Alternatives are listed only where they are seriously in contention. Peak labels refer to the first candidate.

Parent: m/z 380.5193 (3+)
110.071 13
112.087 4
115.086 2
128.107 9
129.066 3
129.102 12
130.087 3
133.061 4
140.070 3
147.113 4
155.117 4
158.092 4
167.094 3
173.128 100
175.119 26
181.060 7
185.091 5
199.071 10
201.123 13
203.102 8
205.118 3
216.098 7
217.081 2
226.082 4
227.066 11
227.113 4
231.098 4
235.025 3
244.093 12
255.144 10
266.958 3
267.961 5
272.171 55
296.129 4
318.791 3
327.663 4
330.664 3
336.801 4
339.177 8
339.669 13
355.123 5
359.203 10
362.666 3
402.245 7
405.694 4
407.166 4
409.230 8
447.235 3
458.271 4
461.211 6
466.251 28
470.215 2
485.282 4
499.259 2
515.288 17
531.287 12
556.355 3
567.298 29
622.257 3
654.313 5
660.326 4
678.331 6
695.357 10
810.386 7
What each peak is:
- 110.07: imm(H)
- 112.09: imm(R-NH3)
- 158.09: y1-NH3
- 173.13: a2
- 175.12: y1
- 201.12: b2
- 205.12: y3^2
- 216.10: int DQ-CO
- 244.09: int DQ
- 255.14: y2-NH3
- 272.17: y2
- 339.18: y6-H2O^2
- 339.67: y6-NH3^2
- 405.69: y7^2
- 409.23: y3
- 461.21: y8-H2O^2
- 466.25: y4
- 470.22: y8^2
- 567.30: y5
- 678.33: y6-NH3
- 695.36: y6
- 810.39: y7
Possible sequences:
1. TVEDQTGHPR	confident, 99%
Theoretical neutral mass: 1138.5367 Da; Precursor error: -0.6 ppm; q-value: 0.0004; Order not shown by the fragments: T1-V2

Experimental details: Protein digestion was performed with trypsin. The measurements used Q Exactive as the mass spectrometer and HCD for fragmentation.